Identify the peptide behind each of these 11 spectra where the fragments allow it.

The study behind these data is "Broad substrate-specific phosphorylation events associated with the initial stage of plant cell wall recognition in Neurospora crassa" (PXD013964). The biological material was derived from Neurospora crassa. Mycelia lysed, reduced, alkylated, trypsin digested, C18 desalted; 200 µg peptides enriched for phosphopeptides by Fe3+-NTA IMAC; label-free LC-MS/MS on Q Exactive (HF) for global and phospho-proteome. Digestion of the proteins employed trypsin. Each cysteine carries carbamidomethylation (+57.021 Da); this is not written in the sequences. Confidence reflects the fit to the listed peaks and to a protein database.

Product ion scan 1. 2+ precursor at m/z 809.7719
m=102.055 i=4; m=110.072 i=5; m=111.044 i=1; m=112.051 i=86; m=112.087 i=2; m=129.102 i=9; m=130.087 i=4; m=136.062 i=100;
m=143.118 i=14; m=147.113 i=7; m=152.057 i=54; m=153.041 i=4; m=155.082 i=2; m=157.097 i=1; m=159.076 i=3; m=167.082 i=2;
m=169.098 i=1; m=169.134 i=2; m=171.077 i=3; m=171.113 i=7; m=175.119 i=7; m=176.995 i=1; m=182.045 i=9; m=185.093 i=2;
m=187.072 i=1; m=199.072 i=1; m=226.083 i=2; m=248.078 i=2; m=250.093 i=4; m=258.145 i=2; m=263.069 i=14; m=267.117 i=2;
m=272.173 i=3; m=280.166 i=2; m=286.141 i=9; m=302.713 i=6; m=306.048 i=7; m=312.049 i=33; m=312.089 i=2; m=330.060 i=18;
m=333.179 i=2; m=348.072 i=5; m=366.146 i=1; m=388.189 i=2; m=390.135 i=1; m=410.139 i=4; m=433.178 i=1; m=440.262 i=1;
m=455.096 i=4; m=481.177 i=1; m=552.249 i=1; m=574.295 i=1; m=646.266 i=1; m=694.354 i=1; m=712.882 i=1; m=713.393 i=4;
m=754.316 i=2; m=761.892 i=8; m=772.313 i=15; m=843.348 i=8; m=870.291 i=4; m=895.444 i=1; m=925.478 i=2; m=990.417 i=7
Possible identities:
* AVDM[Oxidation]FAGS[Phospho]DS[Phospho]EGEK | 90%
Formula: C59H93N15O32P2S
Bonds covered: 5 of 13
Order not fixed by the main ion series: A1-V2, F5-E11, G12-E13
Explained peaks: 143.118 a2; 129.102 y1-H2O; 286.141 b3; 147.113 y1; 171.113 b2; 130.087 y1-NH3; 870.291 y8-H3PO4; 102.055 immonium E; 333.179 y3; 258.145 a3; 433.178 b4; 646.266 y6-H3PO4

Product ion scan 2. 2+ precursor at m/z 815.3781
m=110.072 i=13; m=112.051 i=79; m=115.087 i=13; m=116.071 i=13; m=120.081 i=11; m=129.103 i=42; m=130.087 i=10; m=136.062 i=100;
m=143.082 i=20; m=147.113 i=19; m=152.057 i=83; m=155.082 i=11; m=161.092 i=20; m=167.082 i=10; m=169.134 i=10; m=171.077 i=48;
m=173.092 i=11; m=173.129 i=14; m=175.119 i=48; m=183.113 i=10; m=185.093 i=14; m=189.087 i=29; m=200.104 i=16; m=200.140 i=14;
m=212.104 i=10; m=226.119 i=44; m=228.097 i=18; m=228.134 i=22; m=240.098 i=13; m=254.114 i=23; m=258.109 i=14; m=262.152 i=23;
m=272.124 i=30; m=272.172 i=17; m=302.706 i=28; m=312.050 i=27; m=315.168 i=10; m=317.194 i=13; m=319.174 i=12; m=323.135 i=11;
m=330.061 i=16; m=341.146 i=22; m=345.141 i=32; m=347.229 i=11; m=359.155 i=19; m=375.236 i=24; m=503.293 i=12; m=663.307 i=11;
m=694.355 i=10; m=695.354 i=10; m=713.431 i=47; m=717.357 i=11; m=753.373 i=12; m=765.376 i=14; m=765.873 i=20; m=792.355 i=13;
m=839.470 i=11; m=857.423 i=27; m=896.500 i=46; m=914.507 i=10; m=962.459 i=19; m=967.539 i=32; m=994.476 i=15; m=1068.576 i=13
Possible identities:
* STTSSTAGGS[Phospho]PLQLSR | 99%
Formula: C62H109N20O29P
Bonds covered: 7 of 15
Order not fixed by the main ion series: S1-T2, T3-A7, G8-S10, P11-L12
Explained peaks: 175.119 y1; 171.077 b2-H2O; 713.431 y6; 896.500 y9-H3PO4; 967.539 y10-H3PO4; 272.124 b3-H2O; 189.087 b2; 375.236 y3; 262.152 y2; 161.092 a2; 359.155 b4-H2O; 994.476 y9; 1068.576 y11-H3PO4; 503.293 y4; 839.470 y8-H3PO4

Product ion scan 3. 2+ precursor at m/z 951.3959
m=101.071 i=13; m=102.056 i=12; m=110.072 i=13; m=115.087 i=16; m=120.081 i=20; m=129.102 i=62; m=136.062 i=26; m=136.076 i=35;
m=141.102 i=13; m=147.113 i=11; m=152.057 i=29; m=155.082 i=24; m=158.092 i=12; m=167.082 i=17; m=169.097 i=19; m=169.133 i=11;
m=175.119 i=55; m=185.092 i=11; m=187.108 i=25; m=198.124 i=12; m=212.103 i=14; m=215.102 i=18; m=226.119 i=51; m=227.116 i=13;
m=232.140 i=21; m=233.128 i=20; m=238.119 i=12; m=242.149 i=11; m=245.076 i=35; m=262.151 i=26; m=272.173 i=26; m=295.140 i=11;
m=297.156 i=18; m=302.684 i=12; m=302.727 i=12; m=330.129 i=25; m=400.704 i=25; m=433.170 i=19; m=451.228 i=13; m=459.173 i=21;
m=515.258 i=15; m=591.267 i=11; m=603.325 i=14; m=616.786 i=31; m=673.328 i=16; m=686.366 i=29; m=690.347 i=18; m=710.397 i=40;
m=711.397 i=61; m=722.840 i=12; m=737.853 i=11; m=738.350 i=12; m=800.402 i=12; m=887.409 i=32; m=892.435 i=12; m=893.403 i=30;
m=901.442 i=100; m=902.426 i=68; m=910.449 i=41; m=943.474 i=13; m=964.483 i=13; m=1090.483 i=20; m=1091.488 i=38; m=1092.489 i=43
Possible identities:
* DVDELPYGDERPSS[Phospho]SR | 55%
* DVDELPYGDERPS[Phospho]SSR | 30%
* DVDELPYGDERPSSS[Phospho]R | 10%
Explained peaks (best match): 175.119 y1; 136.076 immonium Y; 616.786 y11-H3PO4++; 262.151 y2; 187.108 a2; 330.129 b3; 459.173 b4; 433.170 int PYGD; 215.102 b2; 673.328 y12-H3PO4++; 515.258 y5-H3PO4; 800.402 y7-H3PO4; 102.056 immonium E; 158.092 y1-NH3; 738.350 y13-H3PO4++ iso1; 737.853 y13-H3PO4++

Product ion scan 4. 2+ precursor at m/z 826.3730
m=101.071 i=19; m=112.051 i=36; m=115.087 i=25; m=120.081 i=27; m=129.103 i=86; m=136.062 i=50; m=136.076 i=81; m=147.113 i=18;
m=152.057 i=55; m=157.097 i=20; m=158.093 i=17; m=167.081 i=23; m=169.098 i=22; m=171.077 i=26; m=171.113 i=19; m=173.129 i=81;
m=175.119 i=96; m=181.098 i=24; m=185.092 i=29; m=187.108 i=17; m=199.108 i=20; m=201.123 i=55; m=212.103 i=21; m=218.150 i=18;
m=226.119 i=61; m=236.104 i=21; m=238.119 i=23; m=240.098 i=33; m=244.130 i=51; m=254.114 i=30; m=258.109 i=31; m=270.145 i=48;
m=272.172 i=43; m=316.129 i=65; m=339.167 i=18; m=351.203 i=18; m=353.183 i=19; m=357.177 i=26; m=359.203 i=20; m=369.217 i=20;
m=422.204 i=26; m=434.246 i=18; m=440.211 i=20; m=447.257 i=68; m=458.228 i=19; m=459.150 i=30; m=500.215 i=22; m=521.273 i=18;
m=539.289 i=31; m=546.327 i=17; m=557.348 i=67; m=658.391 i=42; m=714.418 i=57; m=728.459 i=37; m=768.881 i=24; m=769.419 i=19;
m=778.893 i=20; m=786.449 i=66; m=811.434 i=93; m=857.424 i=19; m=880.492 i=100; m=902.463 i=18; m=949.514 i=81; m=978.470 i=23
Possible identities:
* [Acetyl]-S[Phospho]SYDKYQTPLATR | 45%
* [Acetyl]-SS[Phospho]YDKYQTPLATR | 30%
* [Acetyl]-SSY[Phospho]DKYQTPLATR | 10%
Explained peaks (best match): 175.119 y1; 136.076 immonium Y; 949.514 y8; 557.348 y5; 786.449 y7; 658.391 y6; 769.419 y7-NH3; 101.071 immonium Q; 158.093 y1-NH3

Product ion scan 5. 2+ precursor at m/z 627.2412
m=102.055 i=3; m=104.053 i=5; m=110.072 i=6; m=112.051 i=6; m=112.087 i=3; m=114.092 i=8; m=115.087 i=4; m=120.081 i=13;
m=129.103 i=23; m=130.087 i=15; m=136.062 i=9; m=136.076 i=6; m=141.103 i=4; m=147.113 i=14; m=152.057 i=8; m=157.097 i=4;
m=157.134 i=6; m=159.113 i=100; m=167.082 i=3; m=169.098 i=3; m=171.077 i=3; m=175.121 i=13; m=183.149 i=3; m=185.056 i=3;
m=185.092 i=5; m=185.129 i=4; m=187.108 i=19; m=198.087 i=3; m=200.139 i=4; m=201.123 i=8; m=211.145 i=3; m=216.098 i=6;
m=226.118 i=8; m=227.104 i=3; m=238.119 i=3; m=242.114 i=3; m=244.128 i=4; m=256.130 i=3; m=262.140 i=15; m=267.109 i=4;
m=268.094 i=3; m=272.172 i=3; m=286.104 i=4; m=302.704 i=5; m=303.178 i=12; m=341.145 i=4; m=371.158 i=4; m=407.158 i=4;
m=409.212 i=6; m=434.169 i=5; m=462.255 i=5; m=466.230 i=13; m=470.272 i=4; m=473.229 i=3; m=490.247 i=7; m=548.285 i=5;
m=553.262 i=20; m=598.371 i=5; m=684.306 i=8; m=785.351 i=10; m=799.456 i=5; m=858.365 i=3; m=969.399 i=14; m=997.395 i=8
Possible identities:
* SVS[Phospho]DTMSGFDK | 98%
Formula: C48H77N12O23PS
Bonds covered: 8 of 10
Order not fixed by the main ion series: S1-V2, S3-D4
Explained peaks: 159.113 a2; 129.103 y1-H2O; 553.262 y5; 187.108 b2; 262.140 y2; 130.087 y1-NH3; 147.113 y1; 969.399 y9-H3PO4; 120.081 immonium F; 466.230 y4; 785.351 y7; 684.306 y6; 409.212 y3; 104.053 immonium M; 244.128 y2-H2O; 407.158 int SGFD; 371.158 b4-H3PO4; 169.098 b2-H2O; 256.130 b3-H3PO4

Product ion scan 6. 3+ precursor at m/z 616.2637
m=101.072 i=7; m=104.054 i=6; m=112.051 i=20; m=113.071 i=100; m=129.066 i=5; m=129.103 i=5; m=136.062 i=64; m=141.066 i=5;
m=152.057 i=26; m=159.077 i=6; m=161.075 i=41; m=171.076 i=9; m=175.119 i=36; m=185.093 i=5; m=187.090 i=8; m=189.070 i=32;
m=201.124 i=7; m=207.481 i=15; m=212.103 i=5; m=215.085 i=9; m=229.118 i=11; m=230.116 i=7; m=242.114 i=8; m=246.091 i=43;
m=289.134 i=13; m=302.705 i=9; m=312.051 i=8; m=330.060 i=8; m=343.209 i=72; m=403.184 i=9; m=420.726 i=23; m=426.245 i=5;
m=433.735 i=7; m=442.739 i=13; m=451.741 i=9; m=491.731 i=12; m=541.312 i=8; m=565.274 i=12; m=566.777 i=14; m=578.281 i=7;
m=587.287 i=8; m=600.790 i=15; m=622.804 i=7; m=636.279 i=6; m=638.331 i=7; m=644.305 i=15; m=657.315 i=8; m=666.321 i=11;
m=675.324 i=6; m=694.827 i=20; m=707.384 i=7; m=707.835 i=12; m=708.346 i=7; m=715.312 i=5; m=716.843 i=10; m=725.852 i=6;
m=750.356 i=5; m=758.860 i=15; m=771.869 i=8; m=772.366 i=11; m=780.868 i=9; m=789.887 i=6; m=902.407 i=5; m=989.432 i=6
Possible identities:
* GMGATSASSDGSGRTT[Phospho]PAR | 80%
* GMGATSASSDGS[Phospho]GRTTPAR | 10%
* GMGATSASSDGSGRT[Phospho]TPAR | 5%
Explained peaks (best match): 343.209 y3; 246.091 b3; 161.075 a2; 175.119 y1; 189.070 b2; 442.739 y9-H3PO4++; 491.731 y9++; 666.321 y14-H3PO4++; 716.843 y15-H3PO4++; 780.868 y17-H3PO4++; 587.287 y12-H3PO4++; 230.116 int GAT; 622.804 y13-H3PO4++; 104.054 immonium M; 636.279 y12++; 715.312 y14++; 426.245 y4-H3PO4; 212.103 int GAT-H2O

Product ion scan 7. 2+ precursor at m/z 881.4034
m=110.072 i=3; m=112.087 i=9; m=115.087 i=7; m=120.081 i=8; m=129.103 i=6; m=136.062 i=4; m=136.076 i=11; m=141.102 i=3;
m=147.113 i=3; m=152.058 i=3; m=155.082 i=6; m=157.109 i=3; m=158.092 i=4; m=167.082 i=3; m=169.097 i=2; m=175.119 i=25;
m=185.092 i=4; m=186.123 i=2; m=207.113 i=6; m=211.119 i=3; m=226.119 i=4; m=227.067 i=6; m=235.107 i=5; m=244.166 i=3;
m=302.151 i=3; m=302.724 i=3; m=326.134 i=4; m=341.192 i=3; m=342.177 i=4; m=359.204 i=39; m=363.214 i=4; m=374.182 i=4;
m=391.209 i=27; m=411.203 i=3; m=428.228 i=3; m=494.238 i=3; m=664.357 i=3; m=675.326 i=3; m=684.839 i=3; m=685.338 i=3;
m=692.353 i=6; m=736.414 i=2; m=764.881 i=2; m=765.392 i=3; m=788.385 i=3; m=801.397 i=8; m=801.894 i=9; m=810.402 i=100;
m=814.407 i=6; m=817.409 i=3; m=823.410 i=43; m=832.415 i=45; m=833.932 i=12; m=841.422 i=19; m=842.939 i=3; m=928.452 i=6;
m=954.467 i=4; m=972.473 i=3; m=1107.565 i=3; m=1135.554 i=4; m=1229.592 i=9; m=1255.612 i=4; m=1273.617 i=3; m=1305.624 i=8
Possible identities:
* YARPGFPSSTATS[Phospho]PSR | 98%
Formula: C73H113N22O27P
Bonds covered: 6 of 15
Order not fixed by the main ion series: Y1-A2, P4-F6, P7-A11, T12-S13, P14-S15
Explained peaks: 832.415 parent-H3PO4++; 359.204 y3; 391.209 b3; 175.119 y1; 136.076 immonium Y; 112.087 immonium R-NH3; 120.081 immonium F; 1305.624 b13-H3PO4; 692.353 b6; 207.113 a2; 235.107 b2; 1135.554 b11; 158.092 y1-NH3; 363.214 a3; 374.182 b3-NH3; 342.177 y3-NH3; 972.473 y10-H3PO4; 1273.617 y13-H3PO4; 1107.565 a11; 157.109 y1-H2O; 341.192 y3-H2O; 664.357 a6; 428.228 y4-H3PO4; 302.151 int PGF; 675.326 b6-NH3; 788.385 y8-H3PO4

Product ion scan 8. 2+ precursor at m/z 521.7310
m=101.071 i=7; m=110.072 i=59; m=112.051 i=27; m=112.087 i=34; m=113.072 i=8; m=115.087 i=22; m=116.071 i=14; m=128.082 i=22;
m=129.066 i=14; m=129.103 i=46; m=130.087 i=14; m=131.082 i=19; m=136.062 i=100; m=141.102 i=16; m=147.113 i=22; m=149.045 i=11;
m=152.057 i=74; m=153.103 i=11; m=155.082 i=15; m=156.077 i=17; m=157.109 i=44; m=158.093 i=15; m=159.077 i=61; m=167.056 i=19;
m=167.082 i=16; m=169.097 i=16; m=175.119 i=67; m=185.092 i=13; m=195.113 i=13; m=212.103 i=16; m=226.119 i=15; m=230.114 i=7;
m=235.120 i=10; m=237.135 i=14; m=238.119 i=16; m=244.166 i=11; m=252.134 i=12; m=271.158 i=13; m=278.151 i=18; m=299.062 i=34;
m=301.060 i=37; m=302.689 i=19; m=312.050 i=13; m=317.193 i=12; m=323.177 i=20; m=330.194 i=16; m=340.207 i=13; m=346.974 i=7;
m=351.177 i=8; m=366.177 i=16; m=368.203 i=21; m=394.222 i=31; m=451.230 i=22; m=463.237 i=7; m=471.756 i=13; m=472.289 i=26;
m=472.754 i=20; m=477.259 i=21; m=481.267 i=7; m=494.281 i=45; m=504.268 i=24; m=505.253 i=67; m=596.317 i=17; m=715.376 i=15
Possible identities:
* TGASSS[Phospho]PSLR | 70%
* TGAS[Phospho]SSPSLR | 15%
* TGASS[Phospho]SPSLR | 10%
Explained peaks (best match): 175.119 y1; 159.077 b2; 157.109 y1-H2O; 112.087 immonium R-NH3; 472.289 y4; 131.082 a2; 212.103 b3-H2O; 158.093 y1-NH3; 715.376 y7-H3PO4; 271.158 y5-H3PO4++; 230.114 b3

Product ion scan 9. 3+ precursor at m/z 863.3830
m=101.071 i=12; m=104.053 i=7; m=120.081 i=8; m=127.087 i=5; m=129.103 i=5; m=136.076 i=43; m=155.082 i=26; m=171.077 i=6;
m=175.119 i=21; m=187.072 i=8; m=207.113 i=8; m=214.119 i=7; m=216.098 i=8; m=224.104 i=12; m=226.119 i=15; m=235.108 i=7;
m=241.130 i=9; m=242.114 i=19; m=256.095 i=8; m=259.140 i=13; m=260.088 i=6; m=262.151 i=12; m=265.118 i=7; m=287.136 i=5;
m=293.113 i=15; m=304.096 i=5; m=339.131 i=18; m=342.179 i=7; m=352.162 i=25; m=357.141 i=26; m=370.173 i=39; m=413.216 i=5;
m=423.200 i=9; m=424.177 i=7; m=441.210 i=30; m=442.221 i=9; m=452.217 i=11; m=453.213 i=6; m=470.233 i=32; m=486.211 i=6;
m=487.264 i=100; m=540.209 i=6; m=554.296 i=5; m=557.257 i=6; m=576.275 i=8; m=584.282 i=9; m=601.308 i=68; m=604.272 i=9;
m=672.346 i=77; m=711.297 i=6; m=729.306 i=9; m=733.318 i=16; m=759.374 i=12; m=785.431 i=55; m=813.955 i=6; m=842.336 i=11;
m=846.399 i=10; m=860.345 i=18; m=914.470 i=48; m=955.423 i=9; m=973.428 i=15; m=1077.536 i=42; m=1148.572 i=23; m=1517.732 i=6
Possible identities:
* ADS[Phospho]TLSDGMLPGSQAYELANPQSR | 50%
* ADSTLS[Phospho]DGMLPGSQAYELANPQSR | 25%
* ADST[Phospho]LSDGMLPGSQAYELANPQSR | 20%
Explained peaks (best match): 487.264 y4; 672.346 y6; 601.308 y5; 785.431 y7; 914.470 y8; 136.076 immonium Y; 1077.536 y9; 370.173 int PGSQ; 441.210 int PGSQA; 155.082 int PG; 357.141 b4-H3PO4; 1148.572 y10; 175.119 y1; 242.114 int PGS; 860.345 b9-H3PO4; 293.113 int YE; 226.119 int PQ; 973.428 b10-H3PO4; 262.151 y2; 224.104 int PGS-H2O; 759.374 y14++; 101.071 immonium Q; 584.282 y5-NH3; 604.272 int PGSQAY; 729.306 b8-H3PO4; 207.113 int AY-CO; 216.098 int SQ; 256.095 b3-H3PO4; 187.072 b2; 104.053 immonium M; 235.108 int AY; 265.118 int YE-CO; 557.257 b6-H3PO4; 260.088 int SDG; 1517.732 y14; 304.096 int DGM; 287.136 int SQA; 127.087 int PG-CO

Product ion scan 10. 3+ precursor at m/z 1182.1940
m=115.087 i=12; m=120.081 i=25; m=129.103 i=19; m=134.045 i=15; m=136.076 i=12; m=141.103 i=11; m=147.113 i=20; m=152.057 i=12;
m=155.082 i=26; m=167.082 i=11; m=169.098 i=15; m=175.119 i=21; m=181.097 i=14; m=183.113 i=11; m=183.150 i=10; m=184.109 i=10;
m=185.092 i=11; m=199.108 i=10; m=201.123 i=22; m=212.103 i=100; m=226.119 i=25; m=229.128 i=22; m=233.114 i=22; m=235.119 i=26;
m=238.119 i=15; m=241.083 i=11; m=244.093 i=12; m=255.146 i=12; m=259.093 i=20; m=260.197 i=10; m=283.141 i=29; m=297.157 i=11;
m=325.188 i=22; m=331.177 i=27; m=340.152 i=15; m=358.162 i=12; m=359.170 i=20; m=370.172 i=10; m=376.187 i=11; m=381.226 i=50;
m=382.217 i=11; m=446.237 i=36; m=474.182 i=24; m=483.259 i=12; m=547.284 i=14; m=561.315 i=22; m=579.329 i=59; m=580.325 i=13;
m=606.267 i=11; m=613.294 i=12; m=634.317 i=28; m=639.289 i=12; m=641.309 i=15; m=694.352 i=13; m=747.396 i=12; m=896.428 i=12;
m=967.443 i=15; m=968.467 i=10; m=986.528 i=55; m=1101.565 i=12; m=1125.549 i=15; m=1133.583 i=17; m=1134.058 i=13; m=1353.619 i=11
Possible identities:
* LFDYSDDAPIPSSSDPQTS[Phospho]PTAADPAALSTPSSR | 25%
* LFDYS[Phospho]DDAPIPSSSDPQTSPTAADPAALSTPSSR | 10%
* LFDY[Phospho]SDDAPIPSSSDPQTSPTAADPAALSTPSSR | 5%
* LFDYSDDAPIPSSSDPQT[Phospho]SPTAADPAALSTPSSR | 5%
Explained peaks (best match): 986.528 y10; 446.237 y4; 634.317 y6; 331.177 y3-H2O; 120.081 immonium F; 474.182 int PSSSD; 175.119 y1; 547.284 y5; 747.396 y7; 1101.565 y11; 136.076 immonium Y; 376.187 b3

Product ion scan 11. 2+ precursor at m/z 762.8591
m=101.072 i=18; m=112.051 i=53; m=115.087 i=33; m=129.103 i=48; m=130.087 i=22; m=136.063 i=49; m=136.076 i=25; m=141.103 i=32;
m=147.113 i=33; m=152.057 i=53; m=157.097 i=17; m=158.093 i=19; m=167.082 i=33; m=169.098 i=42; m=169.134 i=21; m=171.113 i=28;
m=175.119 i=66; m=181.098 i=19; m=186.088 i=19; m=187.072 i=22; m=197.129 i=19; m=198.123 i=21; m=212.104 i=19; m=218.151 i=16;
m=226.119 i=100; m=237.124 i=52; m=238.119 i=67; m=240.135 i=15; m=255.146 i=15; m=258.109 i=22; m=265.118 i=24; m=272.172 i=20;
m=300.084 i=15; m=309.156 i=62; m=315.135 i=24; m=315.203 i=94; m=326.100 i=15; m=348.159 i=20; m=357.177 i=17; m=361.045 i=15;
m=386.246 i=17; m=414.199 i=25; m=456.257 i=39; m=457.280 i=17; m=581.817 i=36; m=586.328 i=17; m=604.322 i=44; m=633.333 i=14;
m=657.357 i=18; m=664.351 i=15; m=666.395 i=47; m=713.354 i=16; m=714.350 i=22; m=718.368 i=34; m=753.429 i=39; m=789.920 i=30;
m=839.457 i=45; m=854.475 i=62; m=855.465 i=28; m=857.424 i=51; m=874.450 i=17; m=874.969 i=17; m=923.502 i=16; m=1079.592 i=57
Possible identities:
* TYT[Phospho]PQTSPLPSPR | 99%
Formula: C64H102N17O24P
Bonds covered: 8 of 12
Order not fixed by the main ion series: T1-Y2, P4-Q5, P8-L9, P10-S11
Explained peaks: 175.119 y1; 854.475 y8; 1079.592 y10; 237.124 a2; 666.395 y6; 753.429 y7; 456.257 y4; 581.817 y11-H3PO4++; 136.076 immonium Y; 414.199 int PQTS; 265.118 b2; 348.159 b3-H3PO4; 272.172 y2; 158.093 y1-NH3; 101.072 immonium Q; 255.146 y2-NH3